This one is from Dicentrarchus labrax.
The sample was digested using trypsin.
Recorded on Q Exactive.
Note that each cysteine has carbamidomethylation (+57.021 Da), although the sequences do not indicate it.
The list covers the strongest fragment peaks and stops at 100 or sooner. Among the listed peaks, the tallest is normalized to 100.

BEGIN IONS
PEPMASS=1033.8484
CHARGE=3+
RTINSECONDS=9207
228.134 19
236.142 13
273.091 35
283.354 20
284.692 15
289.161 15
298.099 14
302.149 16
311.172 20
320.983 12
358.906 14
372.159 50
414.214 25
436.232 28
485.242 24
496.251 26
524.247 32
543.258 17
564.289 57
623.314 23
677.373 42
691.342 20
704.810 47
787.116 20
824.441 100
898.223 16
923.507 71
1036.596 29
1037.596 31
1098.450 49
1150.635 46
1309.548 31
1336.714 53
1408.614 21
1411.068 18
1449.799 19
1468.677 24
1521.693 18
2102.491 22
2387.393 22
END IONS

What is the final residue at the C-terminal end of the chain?
The residue is arginine (R).

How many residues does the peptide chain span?
Residue count: 26.

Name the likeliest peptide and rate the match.
DASHLVNMDDPNVLEIWNLVFIQFNR (99%)

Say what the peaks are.
289.161 y2; 436.232 y3; 564.289 y4; 677.373 y5; 824.441 y6; 923.507 y7; 1036.596 y8; 1150.635 y9; 1336.714 y10; 1449.799 y11; 524.247 b5; 623.314 b6; 1098.450 b10; 1309.548 b12; 1408.614 b13; 704.810 b13++; 1521.693 b14; 496.251 a5; 228.134 NL internal; 311.172 PNV internal; 414.214 IWN internal; 543.258 EIWN internal; 1037.596 y8 13C